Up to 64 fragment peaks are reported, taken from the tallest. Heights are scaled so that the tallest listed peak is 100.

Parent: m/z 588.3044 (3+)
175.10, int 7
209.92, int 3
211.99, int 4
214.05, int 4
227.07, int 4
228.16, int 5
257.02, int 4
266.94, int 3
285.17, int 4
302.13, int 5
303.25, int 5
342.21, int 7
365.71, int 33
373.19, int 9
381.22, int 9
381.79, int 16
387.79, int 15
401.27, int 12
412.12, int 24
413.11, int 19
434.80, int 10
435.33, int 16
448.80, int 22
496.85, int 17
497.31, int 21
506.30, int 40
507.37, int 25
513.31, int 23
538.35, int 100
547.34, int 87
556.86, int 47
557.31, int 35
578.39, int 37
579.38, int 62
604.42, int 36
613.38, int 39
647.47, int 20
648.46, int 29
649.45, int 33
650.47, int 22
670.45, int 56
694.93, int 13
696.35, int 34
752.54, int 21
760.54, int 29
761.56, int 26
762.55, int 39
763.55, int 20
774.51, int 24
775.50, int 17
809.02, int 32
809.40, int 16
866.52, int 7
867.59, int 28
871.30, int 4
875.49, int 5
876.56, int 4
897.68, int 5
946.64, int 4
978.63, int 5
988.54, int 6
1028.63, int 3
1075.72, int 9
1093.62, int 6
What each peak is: 538.35 = y4; 752.54 = y6; 867.59 = y7; 1093.62 = y9; 547.34 = y9(2+); 604.42 = y10(2+); 285.17 = b2; 670.45 = b6; 448.80 = b8(2+); 506.30 = b9(2+); 556.86 = b10(2+); 613.38 = b11(2+); 694.93 = b12(2+); 809.02 = b14(2+); 978.63 = y8-H2O; 497.31 = b9-H2O(2+)
Suggested sequence: RQAVTNPEN[+0.9840]TIYEVK (confidence 0.90)
Calculated mass: 1761.8897 Da | Explained intensity: 42% | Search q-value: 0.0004 | Source protein: Chaperone protein DnaK (dnaK, A0A1E7YMD0) | Residues: 56-70 | Taxon: Acidithiobacillus caldus | Stretches of unproven order: R1-Q2, A3-T5, P7-E8, E13-V14

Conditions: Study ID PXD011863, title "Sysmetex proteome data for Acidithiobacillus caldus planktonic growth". The sample under study is from Acidithiobacillus caldus. The proteins underwent trypsin digestion. MS used: LTQ Orbitrap Elite. Expect fragment mass errors of up to 0.5 m/z.